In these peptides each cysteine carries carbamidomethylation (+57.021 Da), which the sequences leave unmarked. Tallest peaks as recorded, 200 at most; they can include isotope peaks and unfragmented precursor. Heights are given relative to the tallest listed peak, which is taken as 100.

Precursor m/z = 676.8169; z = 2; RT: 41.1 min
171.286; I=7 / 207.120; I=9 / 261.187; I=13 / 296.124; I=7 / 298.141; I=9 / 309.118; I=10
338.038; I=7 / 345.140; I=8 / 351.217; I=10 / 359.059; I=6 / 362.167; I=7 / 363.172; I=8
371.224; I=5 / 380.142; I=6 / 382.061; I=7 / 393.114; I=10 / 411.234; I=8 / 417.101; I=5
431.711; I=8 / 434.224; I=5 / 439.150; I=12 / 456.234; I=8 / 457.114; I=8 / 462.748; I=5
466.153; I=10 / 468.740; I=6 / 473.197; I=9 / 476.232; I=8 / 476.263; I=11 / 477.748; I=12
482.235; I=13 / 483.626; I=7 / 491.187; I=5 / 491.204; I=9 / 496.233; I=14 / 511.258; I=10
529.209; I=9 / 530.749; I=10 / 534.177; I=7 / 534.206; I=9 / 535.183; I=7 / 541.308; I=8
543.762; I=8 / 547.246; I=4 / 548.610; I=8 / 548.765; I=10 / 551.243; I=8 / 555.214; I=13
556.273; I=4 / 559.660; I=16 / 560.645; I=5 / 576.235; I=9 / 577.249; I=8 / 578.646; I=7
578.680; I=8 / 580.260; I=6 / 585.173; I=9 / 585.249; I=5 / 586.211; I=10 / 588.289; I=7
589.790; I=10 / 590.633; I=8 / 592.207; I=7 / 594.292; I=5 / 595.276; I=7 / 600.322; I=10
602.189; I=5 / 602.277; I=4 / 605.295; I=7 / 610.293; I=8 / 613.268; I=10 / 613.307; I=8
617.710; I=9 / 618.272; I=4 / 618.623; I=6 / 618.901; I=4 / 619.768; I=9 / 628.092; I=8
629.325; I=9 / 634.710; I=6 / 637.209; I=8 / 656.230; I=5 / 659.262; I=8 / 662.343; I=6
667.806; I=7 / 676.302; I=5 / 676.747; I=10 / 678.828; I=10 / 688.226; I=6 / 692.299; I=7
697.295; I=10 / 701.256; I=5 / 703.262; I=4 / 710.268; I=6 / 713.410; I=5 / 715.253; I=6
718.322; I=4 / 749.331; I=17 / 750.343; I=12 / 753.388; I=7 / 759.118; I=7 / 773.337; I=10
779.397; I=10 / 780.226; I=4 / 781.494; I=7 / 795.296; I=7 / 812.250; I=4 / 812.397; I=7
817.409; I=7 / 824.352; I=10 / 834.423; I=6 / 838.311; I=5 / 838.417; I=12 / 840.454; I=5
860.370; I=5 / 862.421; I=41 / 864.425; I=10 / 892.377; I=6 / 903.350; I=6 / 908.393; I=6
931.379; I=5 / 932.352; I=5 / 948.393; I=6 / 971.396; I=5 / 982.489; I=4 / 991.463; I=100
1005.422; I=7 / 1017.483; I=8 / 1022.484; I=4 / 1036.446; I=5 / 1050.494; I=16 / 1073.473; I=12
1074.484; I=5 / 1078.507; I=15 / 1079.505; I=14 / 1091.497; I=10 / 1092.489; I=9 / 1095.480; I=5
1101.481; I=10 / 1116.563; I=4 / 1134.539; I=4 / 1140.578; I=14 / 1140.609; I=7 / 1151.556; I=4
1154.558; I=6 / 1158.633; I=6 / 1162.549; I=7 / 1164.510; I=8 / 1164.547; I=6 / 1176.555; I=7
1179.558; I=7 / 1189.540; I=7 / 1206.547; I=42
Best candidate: GICRDFLESQQ [0.95]
Modifications: only the fixed ones
Elemental formula: C56H89N17O20S
Precursor error: +0.1 ppm
Bond coverage: 7 of 10
Taxon: Bos taurus
Order taken from the database: G1-C3, R4-D5
Annotated peaks:
- y3-NH3, 345.140
- y3, 362.167
- b7 2+, 431.711
- y4-H2O, 473.197
- y4, 491.204
- b8 2+, 496.233
- b9-H2O 2+, 530.749
- b5-NH3, 585.249
- b10-NH3 2+, 595.276
- b5, 602.277
- precursor-H2O 2+, 667.806
- b6, 749.331
- a7, 834.423
- b7, 862.421
- b8, 991.463
- y8, 1022.484
- a9, 1050.494
- b9, 1078.507
- b9 M+1, 1079.505
- y9-H2O, 1164.510
- b10-NH3, 1189.540
- b10, 1206.547

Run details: Species sampled: Bos taurus. Conditions of this sample: material: pool of 4 embryos; time: 4-6 cell stage. Protease for the digest: trypsin. Source instrument: timsTOF.